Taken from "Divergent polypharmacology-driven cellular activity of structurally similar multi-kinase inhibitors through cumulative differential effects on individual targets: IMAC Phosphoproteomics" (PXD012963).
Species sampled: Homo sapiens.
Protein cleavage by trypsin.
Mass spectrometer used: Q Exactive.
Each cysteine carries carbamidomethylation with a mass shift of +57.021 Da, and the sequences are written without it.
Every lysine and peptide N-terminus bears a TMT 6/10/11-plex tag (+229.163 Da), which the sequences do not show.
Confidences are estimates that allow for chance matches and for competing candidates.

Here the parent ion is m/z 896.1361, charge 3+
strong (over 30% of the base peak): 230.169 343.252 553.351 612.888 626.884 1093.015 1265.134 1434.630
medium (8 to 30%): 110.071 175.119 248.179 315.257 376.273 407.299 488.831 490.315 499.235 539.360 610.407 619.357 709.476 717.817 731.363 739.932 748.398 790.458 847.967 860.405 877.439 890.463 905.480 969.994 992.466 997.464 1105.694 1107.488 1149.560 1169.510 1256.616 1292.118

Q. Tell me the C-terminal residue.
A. K = lysine.

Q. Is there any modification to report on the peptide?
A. No reportable modification.

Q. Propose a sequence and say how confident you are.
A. IKIYEFPETDDEEENK
Reliability: confident
Other contenders: n/a

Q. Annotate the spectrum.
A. intact tag (230.169), a1 (315.257), b1 (343.252), y1 (376.273), b3^2 (407.299), b4^2 (488.831), y2 (490.315), b5^2 (553.351), y3 (619.357), b6^2 (626.884), y10^2 (717.817), b8^2 (739.932), y4 (748.398), b9^2 (790.458), b10^2 (847.967), y5 (877.439), p-17^3 (890.463), b11^2 (905.480), b12^2 (969.994), y6 (992.466), b5 (1105.694), y7 (1107.488), y10 (1434.630)

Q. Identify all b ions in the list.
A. b1, b3, b4, b5, b6, b8, b9, b10, b11 and b12.